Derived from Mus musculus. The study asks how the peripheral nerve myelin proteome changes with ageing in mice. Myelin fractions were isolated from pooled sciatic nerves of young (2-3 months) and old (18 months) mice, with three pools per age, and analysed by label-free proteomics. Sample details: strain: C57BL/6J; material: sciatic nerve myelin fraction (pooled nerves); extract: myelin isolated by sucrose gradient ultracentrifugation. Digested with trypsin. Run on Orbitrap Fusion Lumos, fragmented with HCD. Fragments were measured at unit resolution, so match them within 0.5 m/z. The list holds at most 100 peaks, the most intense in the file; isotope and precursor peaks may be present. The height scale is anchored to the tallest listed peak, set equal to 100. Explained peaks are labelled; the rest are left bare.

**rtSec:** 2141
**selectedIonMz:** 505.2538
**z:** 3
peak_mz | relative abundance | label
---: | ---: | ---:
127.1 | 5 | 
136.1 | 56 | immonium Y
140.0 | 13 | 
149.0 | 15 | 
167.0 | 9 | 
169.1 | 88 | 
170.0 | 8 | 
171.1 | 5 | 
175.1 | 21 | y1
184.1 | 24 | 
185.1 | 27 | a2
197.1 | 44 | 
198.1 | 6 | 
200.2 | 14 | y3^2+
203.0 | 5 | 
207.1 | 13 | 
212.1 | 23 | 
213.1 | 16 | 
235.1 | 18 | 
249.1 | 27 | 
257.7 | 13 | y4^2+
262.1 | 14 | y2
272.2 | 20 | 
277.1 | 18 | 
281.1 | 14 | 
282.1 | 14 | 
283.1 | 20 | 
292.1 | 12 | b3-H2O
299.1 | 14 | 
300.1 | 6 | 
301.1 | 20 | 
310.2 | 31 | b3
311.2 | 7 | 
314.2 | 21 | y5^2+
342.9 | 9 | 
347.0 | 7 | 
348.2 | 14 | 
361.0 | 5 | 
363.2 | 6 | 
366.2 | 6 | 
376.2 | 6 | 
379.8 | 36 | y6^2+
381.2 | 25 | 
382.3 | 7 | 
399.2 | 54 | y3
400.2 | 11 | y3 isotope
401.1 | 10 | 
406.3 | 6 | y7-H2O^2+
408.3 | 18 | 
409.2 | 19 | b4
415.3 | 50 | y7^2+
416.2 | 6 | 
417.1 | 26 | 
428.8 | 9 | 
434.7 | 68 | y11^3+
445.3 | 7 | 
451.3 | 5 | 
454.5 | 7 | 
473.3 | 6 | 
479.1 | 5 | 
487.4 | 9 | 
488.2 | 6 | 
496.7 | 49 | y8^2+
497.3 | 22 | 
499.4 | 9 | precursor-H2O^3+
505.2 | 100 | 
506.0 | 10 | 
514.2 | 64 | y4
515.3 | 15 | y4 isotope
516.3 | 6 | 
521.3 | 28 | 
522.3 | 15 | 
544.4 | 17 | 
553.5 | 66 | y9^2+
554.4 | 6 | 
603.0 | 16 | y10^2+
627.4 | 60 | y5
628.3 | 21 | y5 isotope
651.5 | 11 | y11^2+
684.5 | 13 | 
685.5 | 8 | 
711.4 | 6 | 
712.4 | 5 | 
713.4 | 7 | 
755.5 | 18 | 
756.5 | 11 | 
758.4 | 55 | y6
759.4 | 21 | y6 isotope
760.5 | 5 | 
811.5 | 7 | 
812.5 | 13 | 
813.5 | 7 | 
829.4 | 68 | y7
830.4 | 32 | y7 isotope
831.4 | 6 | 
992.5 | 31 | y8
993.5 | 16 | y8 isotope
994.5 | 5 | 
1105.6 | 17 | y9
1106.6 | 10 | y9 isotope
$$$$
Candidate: [Gln->pyro-Glu]-QTPVLYAMLDHSR 99%
Chemical formula: C67H104N18O20S
Theoretical neutral mass: 1512.7395 Da
Precursor mass error: +0.0 ppm
Bonds covered: 11 of 12
Protein: Myelin protein P0 (Mpz, P27573)
Residues: 215-227